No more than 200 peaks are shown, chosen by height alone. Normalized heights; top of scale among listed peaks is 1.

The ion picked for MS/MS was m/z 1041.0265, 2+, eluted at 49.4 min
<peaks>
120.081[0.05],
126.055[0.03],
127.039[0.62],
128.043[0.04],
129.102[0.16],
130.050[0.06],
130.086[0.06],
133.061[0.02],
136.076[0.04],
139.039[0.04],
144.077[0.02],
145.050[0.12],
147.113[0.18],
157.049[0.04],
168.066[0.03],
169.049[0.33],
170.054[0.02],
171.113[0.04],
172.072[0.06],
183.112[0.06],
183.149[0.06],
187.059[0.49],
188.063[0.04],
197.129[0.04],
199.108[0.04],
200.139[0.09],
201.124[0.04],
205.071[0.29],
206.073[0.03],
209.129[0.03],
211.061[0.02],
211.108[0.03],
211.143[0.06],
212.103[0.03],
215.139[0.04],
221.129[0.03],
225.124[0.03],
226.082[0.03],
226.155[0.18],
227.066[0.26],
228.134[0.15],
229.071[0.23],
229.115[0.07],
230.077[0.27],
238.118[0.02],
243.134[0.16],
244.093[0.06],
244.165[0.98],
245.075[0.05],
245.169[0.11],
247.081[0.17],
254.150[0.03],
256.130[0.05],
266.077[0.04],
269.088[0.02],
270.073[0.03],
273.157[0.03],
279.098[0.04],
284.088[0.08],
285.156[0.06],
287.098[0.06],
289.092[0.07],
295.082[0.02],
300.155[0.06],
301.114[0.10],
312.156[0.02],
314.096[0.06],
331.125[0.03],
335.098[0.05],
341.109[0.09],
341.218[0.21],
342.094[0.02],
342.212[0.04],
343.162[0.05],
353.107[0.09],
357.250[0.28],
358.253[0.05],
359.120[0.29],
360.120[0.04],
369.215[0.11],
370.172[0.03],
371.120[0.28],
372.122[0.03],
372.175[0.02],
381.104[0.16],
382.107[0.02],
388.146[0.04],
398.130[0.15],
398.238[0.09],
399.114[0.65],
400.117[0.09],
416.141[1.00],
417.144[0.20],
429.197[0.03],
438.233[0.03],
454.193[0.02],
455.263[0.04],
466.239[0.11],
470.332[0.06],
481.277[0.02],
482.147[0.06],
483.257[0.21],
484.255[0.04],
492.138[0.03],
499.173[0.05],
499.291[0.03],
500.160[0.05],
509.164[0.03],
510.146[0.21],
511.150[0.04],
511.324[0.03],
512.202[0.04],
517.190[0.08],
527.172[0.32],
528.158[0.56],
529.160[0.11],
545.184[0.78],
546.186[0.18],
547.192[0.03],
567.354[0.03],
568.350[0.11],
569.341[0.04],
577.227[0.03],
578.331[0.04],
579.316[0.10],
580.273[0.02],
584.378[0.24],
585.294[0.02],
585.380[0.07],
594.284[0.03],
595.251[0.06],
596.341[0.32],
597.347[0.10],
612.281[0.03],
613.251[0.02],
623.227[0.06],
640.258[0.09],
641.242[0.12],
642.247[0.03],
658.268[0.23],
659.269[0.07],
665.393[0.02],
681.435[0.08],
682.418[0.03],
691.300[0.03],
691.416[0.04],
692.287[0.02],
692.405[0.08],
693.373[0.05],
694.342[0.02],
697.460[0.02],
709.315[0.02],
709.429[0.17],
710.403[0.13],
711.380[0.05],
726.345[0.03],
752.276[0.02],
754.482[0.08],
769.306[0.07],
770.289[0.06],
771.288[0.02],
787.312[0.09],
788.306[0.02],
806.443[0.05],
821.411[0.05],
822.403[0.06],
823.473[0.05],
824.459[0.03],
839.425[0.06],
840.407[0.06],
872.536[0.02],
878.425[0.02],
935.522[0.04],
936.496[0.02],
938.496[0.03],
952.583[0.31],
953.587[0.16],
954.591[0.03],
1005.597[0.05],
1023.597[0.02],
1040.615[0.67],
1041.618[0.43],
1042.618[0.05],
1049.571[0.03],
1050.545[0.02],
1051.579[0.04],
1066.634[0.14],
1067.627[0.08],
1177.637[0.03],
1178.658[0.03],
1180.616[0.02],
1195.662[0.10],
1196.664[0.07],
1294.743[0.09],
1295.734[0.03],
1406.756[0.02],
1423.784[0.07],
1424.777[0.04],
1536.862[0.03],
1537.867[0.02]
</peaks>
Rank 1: [Acetyl]-SDNGEIEVENPTGINILPK (confidence 99%)
Calculated mass: 2080.0324 Da
Backbone bonds with an ion: 17 of 18
Measured neutral mass: 2080.038 Da
What each peak is: y1-H2O at 129.102, b1 at 130.050, y1-NH3 at 130.086, NG-CO internal at 144.077, y1 at 147.113, GI internal at 171.113, NG internal at 172.072, LP-CO internal at 183.149, PT internal at 199.108, IN-CO internal at 200.139, LP internal at 211.143, NP internal at 212.103, EI-CO internal at 215.139, EI-H2O internal at 225.124, EN-H2O internal at 226.082, y2-H2O at 226.155, b2-H2O at 227.066, IN internal at 228.134, DN internal at 230.077, PTG-H2O internal at 238.118, EI internal at 243.134, EN internal at 244.093, y2 at 244.165, b2 at 245.075, y2 13C at 245.169, PTG internal at 256.130, GIN internal at 285.156, DNG internal at 287.098, GEI internal at 300.155, NGE internal at 301.114, a3 at 331.125, b3-H2O at 341.109, INI internal at 341.218, b3-NH3 at 342.094, VEN internal at 343.162, y3 at 357.250, y3 13C at 358.253, b3 at 359.120, b3 13C at 360.120, PTGI internal at 369.215, NPTG internal at 370.172, EIE internal at 372.175, a4 at 388.146, b4-H2O at 398.130, GINI internal at 398.238, b4-NH3 at 399.114, b4-NH3 13C at 400.117, b4 at 416.141, b4 13C at 417.144, GEIE internal at 429.197, y4 at 470.332, PTGIN internal at 483.257, a5 at 517.190, b5-H2O at 527.172, b5-NH3 at 528.158, b5-NH3 13C at 529.160, b5 at 545.184, b5 13C at 546.186, b5 13C2 at 547.192, y5-NH3 at 567.354, y5 at 584.378, y5 13C at 585.380, PTGINI internal at 596.341, PTGINI internal 13C at 597.347, b6-H2O at 640.258, b6-NH3 at 641.242, b6-NH3 13C at 642.247, b6 at 658.268, b6 13C at 659.269, y6 at 697.460, y7 at 754.482, b7-H2O at 769.306, b7-NH3 at 770.289, b7-NH3 13C at 771.288, b7 at 787.312, y9 at 952.583, y9 13C at 953.587, y9 13C2 at 954.591, y10 at 1066.634, y11 at 1195.662, y11 13C at 1196.664, y12 at 1294.743, y13-NH3 at 1406.756, y13 at 1423.784, y13 13C at 1424.777, y14 at 1536.862, y14 13C at 1537.867

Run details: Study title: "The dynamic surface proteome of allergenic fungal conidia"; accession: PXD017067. Recorded for this sample: organism: Alternaria alternata; material: resting conidia. The protein sample was treated with trypsin for digestion. The experiment used Q Exactive as its mass spectrometer.